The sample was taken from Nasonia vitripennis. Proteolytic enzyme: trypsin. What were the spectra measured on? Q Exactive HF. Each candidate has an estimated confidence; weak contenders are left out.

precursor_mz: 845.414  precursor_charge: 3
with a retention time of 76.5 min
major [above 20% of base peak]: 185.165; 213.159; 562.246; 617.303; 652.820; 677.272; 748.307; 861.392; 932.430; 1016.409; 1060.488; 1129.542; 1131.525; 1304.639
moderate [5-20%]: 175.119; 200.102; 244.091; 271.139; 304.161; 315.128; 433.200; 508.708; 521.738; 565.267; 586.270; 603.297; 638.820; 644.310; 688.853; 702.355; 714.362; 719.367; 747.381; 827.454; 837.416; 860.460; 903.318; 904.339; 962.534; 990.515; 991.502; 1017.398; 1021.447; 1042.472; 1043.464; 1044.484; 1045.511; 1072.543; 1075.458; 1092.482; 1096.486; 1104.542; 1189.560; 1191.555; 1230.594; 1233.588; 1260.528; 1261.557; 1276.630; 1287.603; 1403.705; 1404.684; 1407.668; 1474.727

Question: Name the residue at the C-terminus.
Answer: The residue is arginine (R).

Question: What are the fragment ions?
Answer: 175.119 [y1] | 304.161 [y2] | 433.200 [y3] | 562.246 [y4] | 677.272 [y5] | 748.307 [y6] | 861.392 [y7] | 932.430 [y8] | 1060.488 [y9] | 1131.525 [y10] | 1230.594 [y11] | 213.159 [b2] | 586.270 [b5] | 714.362 [b6] | 827.454 [b7] | 990.515 [b8] | 1233.588 [b10] | 617.303 [b10++] | 1304.639 [b11] | 652.820 [b11++] | 1403.705 [b12] | 702.355 [b12++] | 1474.727 [b13] | 837.416 [b15++] | 1042.472 [y9-H2O] | 1043.464 [y9-NH3] | 521.738 [y9-H2O++] | 1287.603 [b11-NH3] | 644.310 [b11-NH3++] | 185.165 [a2] | 1276.630 [a11] | 200.102 [AQ internal] | 244.091 [NE internal] | 271.139 [AQA internal] | 315.128 [NEA internal]

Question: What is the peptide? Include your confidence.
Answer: LVEDEKLYNEAVAQAIADEEER (very high, 99%)

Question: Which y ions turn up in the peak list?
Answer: y1, y2, y3, y4, y5, y6, y7, y8, y9, y10 and y11.

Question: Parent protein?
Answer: Uncharacterized protein (A0A7M7H8L2), residues 435 to 456; number of other genes with the same peptide: 17.

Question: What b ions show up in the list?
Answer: b2, b5, b6, b7, b8, b10, b11, b12, b13 and b15.